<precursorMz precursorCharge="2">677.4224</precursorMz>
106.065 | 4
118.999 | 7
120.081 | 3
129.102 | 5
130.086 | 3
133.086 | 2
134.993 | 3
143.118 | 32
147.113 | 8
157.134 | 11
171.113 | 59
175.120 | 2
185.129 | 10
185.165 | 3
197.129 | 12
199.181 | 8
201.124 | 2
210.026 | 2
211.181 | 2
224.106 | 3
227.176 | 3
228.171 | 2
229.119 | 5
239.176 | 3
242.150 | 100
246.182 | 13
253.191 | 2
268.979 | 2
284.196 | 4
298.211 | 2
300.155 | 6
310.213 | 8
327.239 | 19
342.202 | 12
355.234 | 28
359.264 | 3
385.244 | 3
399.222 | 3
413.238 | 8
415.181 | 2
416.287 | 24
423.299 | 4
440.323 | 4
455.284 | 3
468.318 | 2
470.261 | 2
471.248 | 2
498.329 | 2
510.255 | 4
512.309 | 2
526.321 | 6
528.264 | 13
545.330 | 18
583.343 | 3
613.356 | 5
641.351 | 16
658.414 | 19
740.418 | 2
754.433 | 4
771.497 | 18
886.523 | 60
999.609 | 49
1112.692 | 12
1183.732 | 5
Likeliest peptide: GLALIDLIEGIVK - 99%
Monoisotopic mass: 1352.8279 Da; Error: +1.7 ppm; Matched intensity: 82%; Bonds covered: 11 of 12; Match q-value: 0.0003; Neutral mass: 1352.830 Da; Order taken from the database: G1-L2
Explained peaks: 129.10 is y1-H2O | 130.09 is y1-NH3 | 143.12 is a2 | 147.11 is y1 | 157.13 is internal LA-CO | 171.11 is b2 | 185.13 is internal LA | 199.18 is internal LI-CO | 201.12 is internal ID-CO | 227.18 is internal LI | 228.17 is y2-H2O | 229.12 is internal ID | 242.15 is b3 | 246.18 is y2 | 298.21 is internal LAL | 300.16 is internal IEG | 327.24 is a4 | 342.20 is internal LID | 355.23 is b4 | 359.26 is y3 | 399.22 is internal EGIV | 413.24 is internal ALID | 416.29 is y4 | 440.32 is a5 | 455.28 is internal LIDL | 468.32 is b5 | 471.25 is internal DLIE | 545.33 is y5 | 583.34 is b6 | 658.41 is y6 | 771.50 is y7 | 886.52 is y8 | 999.61 is y9 | 1112.69 is y10 | 1183.73 is y11

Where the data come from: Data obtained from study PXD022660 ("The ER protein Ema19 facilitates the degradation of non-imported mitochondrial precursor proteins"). The study covers Chlamydomonas reinhardtii and Saccharomyces cerevisiae. Yeast grown in full glucose medium, glass-bead lysis, GFP-Trap pull-down, on-bead trypsin digest, C18 stage tips; 30 cm C18 column, 90 min gradient, Q Exactive HF, data-dependent top15 HCD. Sample details: material: cell lysate; medium: full medium with 2% glucose; extract: GFP-Trap co-immunoprecipitation, on-bead tryptic digest. Digestion was done with trypsin. What were the spectra measured on? Q Exactive HF. Fragment peaks have been charge-reduced to 1+ wherever their charge could be determined.